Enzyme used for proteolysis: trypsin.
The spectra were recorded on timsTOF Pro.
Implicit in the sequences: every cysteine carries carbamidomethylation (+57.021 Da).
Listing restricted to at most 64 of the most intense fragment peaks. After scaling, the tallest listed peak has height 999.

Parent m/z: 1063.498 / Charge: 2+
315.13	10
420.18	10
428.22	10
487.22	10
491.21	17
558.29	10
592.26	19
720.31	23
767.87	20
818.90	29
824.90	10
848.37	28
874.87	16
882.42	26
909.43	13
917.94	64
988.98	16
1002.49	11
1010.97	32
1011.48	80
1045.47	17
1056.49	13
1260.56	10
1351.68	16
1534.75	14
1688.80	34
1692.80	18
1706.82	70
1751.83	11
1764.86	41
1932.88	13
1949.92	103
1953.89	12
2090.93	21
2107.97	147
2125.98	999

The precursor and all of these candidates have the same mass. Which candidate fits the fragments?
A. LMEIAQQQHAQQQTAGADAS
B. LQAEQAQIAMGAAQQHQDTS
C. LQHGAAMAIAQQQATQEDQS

The answer is A. Compare the matched b and y ions: 13 for A, 1 for B and 1 for C.

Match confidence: high
Annotated peaks:
| m/z | ion |
|---|---|
| 315.13 | int(AGAD) |
| 420.18 | y5 |
| 491.21 | y6 |
| 558.29 | b5 |
| 592.26 | y7 |
| 720.31 | y8 |
| 767.87 | b13++ |
| 848.37 | y9 |
| 882.42 | b16++ |
| 909.43 | b17-NH3++ |
| 917.94 | b17++ |
| 1010.97 | b19++ |
| 1534.75 | b13 |
| 1688.80 | b15-H2O |
| 1706.82 | b15 |
| 1932.88 | b18-NH3 |
| 1949.92 | b18 |
| 2125.98 | precursor |